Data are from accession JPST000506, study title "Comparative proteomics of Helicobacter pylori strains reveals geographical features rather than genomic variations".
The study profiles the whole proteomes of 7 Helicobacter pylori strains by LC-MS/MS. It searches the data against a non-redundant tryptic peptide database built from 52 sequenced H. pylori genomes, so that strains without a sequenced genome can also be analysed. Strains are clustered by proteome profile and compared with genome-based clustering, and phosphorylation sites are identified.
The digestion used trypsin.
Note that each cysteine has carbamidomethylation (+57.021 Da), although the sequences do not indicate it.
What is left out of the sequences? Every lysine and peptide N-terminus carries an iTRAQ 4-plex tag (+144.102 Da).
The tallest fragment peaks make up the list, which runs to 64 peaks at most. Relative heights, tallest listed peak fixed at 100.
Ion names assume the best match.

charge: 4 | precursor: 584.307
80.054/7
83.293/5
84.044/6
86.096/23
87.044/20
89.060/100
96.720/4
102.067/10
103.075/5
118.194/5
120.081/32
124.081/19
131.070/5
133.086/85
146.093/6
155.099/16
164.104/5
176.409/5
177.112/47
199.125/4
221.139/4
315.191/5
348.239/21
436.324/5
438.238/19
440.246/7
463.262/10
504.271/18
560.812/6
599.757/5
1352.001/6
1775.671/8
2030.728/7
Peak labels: 120.081 is F immonium; 86.096 is L/I immonium; 348.239 is y2+; 504.271 is b7++; 463.262 is y3+; 440.246 is b6++; 84.044 is E-H2O immonium; 560.812 is b8++
Peptide call: LHNIEQQLLSMFGDTDGK, 90%
Modifications: only the fixed ones
Chemical formula: C96[13C]6H164N26[15N]2O32S
Share of listed intensity explained: 23%
Observed mass: 2333.199 Da
Order taken from the database: L1-Q6, L9-T15, G17-K18